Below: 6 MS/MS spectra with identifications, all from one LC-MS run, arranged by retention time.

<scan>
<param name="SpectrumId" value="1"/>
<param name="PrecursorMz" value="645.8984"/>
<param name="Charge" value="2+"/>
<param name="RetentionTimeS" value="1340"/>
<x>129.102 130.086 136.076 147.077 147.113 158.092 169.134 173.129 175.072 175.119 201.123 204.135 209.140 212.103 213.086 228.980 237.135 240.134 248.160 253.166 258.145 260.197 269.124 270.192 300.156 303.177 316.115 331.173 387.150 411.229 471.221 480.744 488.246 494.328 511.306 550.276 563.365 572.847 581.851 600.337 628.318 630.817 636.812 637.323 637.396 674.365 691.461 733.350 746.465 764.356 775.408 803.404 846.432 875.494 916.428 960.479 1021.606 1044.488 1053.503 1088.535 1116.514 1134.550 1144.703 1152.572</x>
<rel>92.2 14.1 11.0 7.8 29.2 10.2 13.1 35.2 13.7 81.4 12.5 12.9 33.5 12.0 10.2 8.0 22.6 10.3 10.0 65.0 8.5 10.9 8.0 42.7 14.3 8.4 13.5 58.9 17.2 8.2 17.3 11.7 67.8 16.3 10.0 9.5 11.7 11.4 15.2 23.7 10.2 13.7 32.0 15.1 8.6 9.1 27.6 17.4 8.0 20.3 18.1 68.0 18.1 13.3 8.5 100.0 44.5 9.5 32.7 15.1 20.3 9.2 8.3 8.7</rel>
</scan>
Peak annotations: y1 +K 147.113; y5 600.337; y9 1021.606; y9++ 511.306; b2 +IR 270.192; b5 +PPV 563.365; b6 +K 691.461; b10++ 572.847; y1-H2O 129.102; y1-NH3 130.086; y2-H2O 258.145; b2-NH3 253.166
Ranked matches:
#1 IRPPVKPNLEK, probability 0.90
Chemical formula: C59H103N17O15; Theoretical neutral mass: 1289.7820 Da; Mass error: +0.2 ppm; Matched intensity: 27%; Precursor neutral mass: 1289.782 Da

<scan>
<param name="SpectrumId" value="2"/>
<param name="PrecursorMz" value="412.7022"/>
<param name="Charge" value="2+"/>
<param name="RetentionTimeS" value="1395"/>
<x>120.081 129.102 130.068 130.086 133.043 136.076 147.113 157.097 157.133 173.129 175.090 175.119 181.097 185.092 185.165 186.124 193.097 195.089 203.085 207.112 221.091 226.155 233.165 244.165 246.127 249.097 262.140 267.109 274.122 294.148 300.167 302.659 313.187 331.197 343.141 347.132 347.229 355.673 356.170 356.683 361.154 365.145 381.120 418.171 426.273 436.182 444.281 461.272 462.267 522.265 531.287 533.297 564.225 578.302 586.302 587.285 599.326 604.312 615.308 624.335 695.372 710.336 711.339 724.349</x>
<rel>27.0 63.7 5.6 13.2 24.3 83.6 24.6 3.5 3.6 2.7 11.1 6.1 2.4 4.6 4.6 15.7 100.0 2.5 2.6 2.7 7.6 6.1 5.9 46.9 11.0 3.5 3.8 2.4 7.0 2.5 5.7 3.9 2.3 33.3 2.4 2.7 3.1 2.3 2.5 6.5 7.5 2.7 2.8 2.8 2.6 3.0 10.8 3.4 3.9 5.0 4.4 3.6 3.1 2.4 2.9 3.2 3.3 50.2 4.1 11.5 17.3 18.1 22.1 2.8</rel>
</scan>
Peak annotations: y1 +K 147.113; y2 +P 244.165; y3 +S 331.197; y4 +I 444.281; y5 +C[Carbamidomethyl] 604.312; y5++ 302.659; b2 +GY 221.091; b3 +C[Carbamidomethyl] 381.120; y1-H2O 129.102; y1-NH3 130.086; y2-H2O 226.155; y3-H2O 313.187; y4-H2O 426.273; y5-H2O 586.302; y5-NH3 587.285; y5-NH3++ 294.148; a2 193.097; SP-CO internal 157.097; SP internal 185.092; C[Carbamidomethyl]I-CO internal 246.127; C[Carbamidomethyl]I internal 274.122; C[Carbamidomethyl]IS-H2O internal 343.141; C[Carbamidomethyl]IS internal 361.154; Imm-C(cam) 133.043; Imm-Y 136.076
Ranked matches:
#1 GYC[Carbamidomethyl]ISPK, probability 0.98
Chemical formula: C36H57N9O11S; Theoretical neutral mass: 823.3898 Da; Mass error: +0.0 ppm; Matched intensity: 69%; Precursor neutral mass: 823.390 Da

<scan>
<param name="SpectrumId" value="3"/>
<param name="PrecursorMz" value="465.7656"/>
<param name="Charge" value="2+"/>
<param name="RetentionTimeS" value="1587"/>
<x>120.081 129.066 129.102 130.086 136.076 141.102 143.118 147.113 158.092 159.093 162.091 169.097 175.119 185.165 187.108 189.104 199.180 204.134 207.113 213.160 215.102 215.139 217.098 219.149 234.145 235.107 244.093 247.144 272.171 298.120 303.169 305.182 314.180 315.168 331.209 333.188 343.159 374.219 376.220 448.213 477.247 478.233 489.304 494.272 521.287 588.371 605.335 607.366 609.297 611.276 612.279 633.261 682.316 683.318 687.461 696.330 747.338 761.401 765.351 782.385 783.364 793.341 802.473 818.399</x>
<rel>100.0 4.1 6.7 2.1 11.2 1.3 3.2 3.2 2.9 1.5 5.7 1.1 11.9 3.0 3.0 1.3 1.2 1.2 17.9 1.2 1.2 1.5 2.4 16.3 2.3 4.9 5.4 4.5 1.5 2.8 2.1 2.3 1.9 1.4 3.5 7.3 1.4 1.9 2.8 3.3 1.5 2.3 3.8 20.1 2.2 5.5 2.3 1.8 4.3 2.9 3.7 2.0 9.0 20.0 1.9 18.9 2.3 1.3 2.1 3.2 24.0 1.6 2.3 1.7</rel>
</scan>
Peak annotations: y1 +K 147.113; y2 +S 234.145; y3 +A 305.182; y4 +A 376.220; y5 +I 489.304; y6 +V 588.371; y8 +DV 802.473; b2 +GA 129.066; b3 +D 244.093; b4 +V 343.159; y1-H2O 129.102; y1-NH3 130.086; a4 315.168
Ranked matches:
#1 GADVVIAASK, probability 0.90
Chemical formula: C40H71N11O14; Theoretical neutral mass: 929.5182 Da; Mass error: -1.7 ppm; Matched intensity: 11%; Precursor neutral mass: 929.517 Da
Likely also present: FSSDYGVR, charge 2, m/z 465.72; its peaks: y1 175.119; b2 235.107; y3 331.209; y4 494.272; y5 609.297; y6 696.330; y7 783.364

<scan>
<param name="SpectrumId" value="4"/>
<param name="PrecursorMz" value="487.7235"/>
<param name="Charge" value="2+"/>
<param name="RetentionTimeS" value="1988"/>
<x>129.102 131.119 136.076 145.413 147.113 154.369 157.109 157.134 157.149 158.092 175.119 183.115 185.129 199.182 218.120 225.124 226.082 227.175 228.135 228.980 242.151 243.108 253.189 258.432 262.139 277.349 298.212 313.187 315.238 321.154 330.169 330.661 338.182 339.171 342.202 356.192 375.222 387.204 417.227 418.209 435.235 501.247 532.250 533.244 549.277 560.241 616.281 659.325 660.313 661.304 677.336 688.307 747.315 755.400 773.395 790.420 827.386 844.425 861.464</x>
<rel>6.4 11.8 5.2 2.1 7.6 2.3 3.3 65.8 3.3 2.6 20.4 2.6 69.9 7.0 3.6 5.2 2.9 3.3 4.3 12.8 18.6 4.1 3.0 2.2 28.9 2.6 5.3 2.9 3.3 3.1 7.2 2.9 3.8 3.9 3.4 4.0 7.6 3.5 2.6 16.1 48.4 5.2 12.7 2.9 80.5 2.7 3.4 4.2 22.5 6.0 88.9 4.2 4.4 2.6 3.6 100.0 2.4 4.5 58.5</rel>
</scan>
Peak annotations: y1 +R 175.119; y2 +Y 338.182; y3 +Y 501.247; y4 +D 616.281; y5 +M 747.315; b2 +IN 228.135; y1-H2O 157.109; y1-NH3 158.092; y2-NH3 321.154; Imm-Y 136.076
Ranked matches:
#1 INMDYYR, probability 0.90
Chemical formula: C43H63N11O13S; Theoretical neutral mass: 973.4328 Da; Mass error: -0.3 ppm; Matched intensity: 7%; Precursor neutral mass: 973.432 Da

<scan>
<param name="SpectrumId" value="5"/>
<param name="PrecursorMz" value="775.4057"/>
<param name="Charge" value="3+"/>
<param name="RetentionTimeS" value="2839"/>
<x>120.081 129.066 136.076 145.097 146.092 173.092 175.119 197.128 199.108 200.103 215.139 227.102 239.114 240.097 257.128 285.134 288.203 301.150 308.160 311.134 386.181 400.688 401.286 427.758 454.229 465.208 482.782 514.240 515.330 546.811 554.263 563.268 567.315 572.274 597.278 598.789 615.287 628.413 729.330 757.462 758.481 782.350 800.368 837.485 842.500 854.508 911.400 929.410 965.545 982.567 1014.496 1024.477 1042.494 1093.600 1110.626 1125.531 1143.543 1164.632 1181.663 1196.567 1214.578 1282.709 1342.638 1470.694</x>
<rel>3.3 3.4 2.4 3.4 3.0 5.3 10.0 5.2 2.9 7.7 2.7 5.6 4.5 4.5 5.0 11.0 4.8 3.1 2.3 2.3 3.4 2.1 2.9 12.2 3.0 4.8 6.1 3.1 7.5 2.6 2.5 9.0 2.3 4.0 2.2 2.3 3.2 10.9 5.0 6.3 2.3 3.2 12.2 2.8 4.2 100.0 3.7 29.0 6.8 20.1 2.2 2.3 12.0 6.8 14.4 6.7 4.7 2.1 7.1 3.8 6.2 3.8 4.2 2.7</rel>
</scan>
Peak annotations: y1 +R 175.119; y2 +I 288.203; y3 +I 401.286; y4 +N 515.330; y5 +I 628.413; y6 +E 757.462; y7 +P 854.508; y7++ 427.758; y8 +Q 982.567; y9 +Q 1110.626; y10 +A 1181.663; y11 +T 1282.709; b2 +FH 285.134; b3 +T 386.181; b4 +Q 514.240; b5 +T 615.287; b7 +GG 729.330; b8 +A 800.368; b8++ 400.688; b9 +E 929.410; b9++ 465.208; b10 +L 1042.494; b11 +T 1143.543; b11++ 572.274; b12 +A 1214.578; b13 +Q 1342.638; b14 +Q 1470.694; y7-NH3 837.485; y8-NH3 965.545; y8-H2O++ 482.782; y9-NH3 1093.600; y9-H2O++ 546.811; y10-NH3 1164.632; b5-H2O 597.278; b8-H2O 782.350; b9-H2O 911.400; b10-H2O 1024.477; b11-H2O 1125.531; b11-H2O++ 563.268; b12-H2O 1196.567; b12-H2O++ 598.789; a10 1014.496; GA internal 129.066; TA-CO internal 145.097; TA internal 173.092; LT-H2O internal 197.128; PE-CO internal 199.108; AQ internal 200.103; LT internal 215.139; PE internal 227.102; HT internal 239.114; TAQ internal 301.150; PEIN internal 454.229; PEINI internal 567.315; Imm-F 120.081
Ranked matches:
#1 FHTQTGGAELTAQQPEINIIR, probability 0.99
Chemical formula: C101H162N30O33; Theoretical neutral mass: 2323.1921 Da; Mass error: +1.4 ppm; Matched intensity: 94%; Precursor neutral mass: 2323.195 Da

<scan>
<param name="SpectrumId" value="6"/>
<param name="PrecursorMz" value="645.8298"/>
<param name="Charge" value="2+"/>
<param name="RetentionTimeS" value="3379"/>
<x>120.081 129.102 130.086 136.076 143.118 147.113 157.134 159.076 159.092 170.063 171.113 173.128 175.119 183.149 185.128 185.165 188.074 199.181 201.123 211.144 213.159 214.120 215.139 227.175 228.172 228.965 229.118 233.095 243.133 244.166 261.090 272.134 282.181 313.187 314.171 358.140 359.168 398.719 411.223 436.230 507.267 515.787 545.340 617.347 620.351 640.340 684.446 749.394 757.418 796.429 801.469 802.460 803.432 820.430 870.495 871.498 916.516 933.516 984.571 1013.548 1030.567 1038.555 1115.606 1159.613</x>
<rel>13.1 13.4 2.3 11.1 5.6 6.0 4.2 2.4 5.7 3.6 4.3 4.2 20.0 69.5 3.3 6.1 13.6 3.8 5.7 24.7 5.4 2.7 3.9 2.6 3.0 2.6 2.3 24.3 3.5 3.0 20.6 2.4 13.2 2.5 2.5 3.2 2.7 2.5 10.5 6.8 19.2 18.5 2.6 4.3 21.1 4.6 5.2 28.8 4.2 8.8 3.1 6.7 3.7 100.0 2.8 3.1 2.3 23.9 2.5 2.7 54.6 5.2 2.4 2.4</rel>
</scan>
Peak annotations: y1 +R 175.119; y3 +FN 436.230; y4 +A 507.267; y5 +I 620.351; y6 +E 749.394; y7 +A 820.430; y8 +I 933.516; y9 +P 1030.567; y9++ 515.787; y10 +E 1159.613; b2 +ME 261.090; b3 +P 358.140; y2-NH3 272.134; y9-NH3 1013.548; a2 233.095; IA-CO internal 157.134; PI-CO internal 183.149; IA internal 185.128; PI internal 211.144; EI-CO internal 215.139; EI internal 243.133; PIA internal 282.181; IAE internal 314.171; EPIA internal 411.223; Imm-F 120.081
Ranked matches:
#1 MEPIAEIAFNR, probability 0.99
Chemical formula: C57H91N15O17S; Theoretical neutral mass: 1289.6438 Da; Mass error: +1.0 ppm; Matched intensity: 74%; Precursor neutral mass: 1289.645 Da

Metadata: Experimental condition: organism: Metallosphaera javensis and Candidatus Micrarchaeota ARM-1; material: whole cells; treatment: co-culture with symbiont ARM-1. Proteins were cut into peptides with trypsin. Instrument: Orbitrap Exploris 480 (fragmentation by HCD).